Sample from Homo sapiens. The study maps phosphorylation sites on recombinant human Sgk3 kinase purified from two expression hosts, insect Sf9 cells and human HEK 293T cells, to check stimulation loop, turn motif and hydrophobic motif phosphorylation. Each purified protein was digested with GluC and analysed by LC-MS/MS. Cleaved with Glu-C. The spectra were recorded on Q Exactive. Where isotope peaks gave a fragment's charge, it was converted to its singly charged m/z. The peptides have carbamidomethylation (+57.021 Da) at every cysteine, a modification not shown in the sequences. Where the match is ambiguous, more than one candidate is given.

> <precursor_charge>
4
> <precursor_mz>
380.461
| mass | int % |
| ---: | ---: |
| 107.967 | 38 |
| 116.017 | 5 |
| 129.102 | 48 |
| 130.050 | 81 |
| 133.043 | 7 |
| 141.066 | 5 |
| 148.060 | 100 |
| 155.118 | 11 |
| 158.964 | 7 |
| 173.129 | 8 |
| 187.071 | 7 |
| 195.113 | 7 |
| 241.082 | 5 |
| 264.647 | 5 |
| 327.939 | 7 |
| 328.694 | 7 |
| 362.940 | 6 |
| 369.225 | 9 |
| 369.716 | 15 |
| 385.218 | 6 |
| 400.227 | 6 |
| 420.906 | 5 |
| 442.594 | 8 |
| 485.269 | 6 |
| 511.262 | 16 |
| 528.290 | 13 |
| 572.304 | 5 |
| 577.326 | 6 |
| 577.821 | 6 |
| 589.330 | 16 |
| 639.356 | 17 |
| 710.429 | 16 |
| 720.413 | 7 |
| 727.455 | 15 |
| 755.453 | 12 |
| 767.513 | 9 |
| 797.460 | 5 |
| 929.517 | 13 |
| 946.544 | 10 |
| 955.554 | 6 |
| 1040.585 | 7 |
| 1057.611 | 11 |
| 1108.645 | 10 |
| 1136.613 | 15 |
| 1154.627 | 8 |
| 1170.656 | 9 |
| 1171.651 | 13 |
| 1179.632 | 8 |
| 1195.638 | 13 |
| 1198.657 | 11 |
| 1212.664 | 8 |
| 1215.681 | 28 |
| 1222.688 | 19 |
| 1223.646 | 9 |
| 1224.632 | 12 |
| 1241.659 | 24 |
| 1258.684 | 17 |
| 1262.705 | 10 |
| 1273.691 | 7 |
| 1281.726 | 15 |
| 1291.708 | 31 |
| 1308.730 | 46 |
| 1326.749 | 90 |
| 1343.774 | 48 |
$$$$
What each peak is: y1 = 148.060; b4 = 528.290; b4 2+ = 264.647; b5 2+ = 328.694; b6 = 755.453; b8 = 929.517; b9 = 1057.611; b10 = 1171.651; b11 = 1258.684; y1-H2O = 130.050; y5-H2O = 572.304; b4-NH3 = 511.262; b5-NH3 = 639.356; b6-H2O 2+ = 369.225; b6-NH3 2+ = 369.716; b9-NH3 = 1040.585; b10-NH3 = 1154.627; b10-H2O 2+ = 577.326; b10-NH3 2+ = 577.821; b11-NH3 = 1241.659; a6 = 727.455
Candidate: KQRDKVSSKNSLE
Confidence: 99%
Modifications: none; Molecular formula: C62H111N21O23; Share of listed intensity explained: 38%; Protein's organism: Homo sapiens; Observed mass: 1517.815 Da; Stretches of unproven order: K1-D4